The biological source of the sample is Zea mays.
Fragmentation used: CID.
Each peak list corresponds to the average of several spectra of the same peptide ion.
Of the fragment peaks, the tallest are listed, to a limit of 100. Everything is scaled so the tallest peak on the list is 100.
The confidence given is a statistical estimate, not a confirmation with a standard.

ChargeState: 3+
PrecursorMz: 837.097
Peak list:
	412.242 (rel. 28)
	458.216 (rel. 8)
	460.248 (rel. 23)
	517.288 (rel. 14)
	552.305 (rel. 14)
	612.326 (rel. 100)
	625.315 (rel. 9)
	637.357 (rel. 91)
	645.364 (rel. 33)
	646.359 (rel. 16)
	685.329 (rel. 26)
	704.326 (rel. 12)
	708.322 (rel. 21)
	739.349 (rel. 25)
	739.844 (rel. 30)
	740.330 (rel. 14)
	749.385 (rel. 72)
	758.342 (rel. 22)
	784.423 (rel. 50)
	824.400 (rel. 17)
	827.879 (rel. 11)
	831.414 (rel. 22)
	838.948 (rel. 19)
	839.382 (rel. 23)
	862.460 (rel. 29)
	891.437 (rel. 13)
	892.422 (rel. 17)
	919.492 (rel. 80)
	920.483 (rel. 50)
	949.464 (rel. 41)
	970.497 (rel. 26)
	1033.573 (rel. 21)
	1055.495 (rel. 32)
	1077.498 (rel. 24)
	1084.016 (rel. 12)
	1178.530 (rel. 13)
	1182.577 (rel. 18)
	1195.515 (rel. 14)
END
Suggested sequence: RFELVMDEGTLDAIGLHPDGPVK (99%)
Calculated mass: 2508.2683 Da
Identified fragments: 612.33: y6+; 749.39: y7+; 862.46: y8+; 919.49: y9+; 460.25: y9++; 552.31: y11++; 645.36: b5+; 891.44: b7+; 1077.50: b9+; 1178.53: b10+; 739.35: b13++; 824.40: b15++; 949.46: b17++; 1055.50: b19++; 1084.02: b20++; 831.41: p-NH3+++; 646.36: b5+ M+1; 739.84: b13++ M+1; 920.48: y9+ M+1